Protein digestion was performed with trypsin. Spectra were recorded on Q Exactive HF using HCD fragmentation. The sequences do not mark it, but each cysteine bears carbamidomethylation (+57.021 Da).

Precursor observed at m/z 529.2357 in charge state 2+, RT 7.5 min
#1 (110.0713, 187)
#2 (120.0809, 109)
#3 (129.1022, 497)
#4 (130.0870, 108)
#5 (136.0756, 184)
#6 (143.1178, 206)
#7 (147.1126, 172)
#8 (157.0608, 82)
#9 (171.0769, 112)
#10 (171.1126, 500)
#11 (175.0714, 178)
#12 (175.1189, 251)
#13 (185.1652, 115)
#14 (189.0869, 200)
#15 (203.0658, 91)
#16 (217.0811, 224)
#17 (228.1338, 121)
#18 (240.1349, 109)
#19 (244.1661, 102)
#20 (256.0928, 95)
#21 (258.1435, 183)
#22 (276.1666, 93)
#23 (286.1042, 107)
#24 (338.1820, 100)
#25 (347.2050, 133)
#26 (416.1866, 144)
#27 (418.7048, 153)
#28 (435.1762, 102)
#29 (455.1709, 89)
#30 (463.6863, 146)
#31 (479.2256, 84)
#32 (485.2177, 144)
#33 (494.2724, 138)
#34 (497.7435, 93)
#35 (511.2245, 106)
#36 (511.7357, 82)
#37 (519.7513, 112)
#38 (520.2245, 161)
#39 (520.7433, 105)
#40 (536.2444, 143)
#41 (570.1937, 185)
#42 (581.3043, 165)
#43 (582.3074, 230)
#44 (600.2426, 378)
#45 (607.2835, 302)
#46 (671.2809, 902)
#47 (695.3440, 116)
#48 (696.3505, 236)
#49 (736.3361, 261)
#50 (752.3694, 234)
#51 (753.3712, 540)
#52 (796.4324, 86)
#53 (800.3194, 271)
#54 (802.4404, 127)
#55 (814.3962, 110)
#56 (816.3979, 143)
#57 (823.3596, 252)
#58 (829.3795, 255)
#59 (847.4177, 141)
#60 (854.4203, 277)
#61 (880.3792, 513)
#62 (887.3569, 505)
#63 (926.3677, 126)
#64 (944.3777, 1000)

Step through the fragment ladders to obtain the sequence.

Precursor m/z = 529.2357, charge = 2+, neutral mass = 1056.457 Da.

Beginning at water plus a proton (19.018), read the y ions from the C-terminus:
y1 175.1189: +156.1011 = R
y2 338.1820: +163.0631 = Y
y3 485.2177: +147.0357 = M(+15.99)
y4 600.2426: +115.0249 = D
y5 671.2809: +71.0383 = A
y6 800.3194: +129.0385 = E
y7 887.3569: +87.0375 = S
y8 944.3777: +57.0208 = G
Interval from the last y ion to the full peptide (MH+): 113.09 = L/I

Stepping through the b ions from the N-terminus, beginning from a proton (1.007):
b2 171.1126: +170.1053 = a mass that would fit A + V, or G + L/I
b3 258.1435: +87.0309 = S

The peptide LGSEADM[Oxidation]YR is the match, with a theoretical mass of 1056.455 Da. These steps cannot tell L from I.

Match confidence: 99%
Peak annotations: imm(Y) (136.0756), a2 (143.1178), b2 (171.1126), y1 (175.1189), b3-H2O (240.1349), b3 (258.1435), y2 (338.1820), y7-H2O^2+ (435.1762), y8-H2O^2+ (463.6863), y3 (485.2177), precursor-H2O^2+ (520.2245), y4-CH4SO (536.2444), y4 (600.2426), y5-CH4SO (607.2835), y5 (671.2809), y6 (800.3194), y7-CH4SO (823.3596), y8-CH4SO (880.3792), y7 (887.3569), y8-H2O (926.3677), y8 (944.3777)
Likely co-fragmented peptide: DSTGNSFATR (2+), giving b2 (203.0658), y2 (276.1666), y3 (347.2050), y4 (494.2724), y5 (581.3043), y6 (695.3440), y7 (752.3694)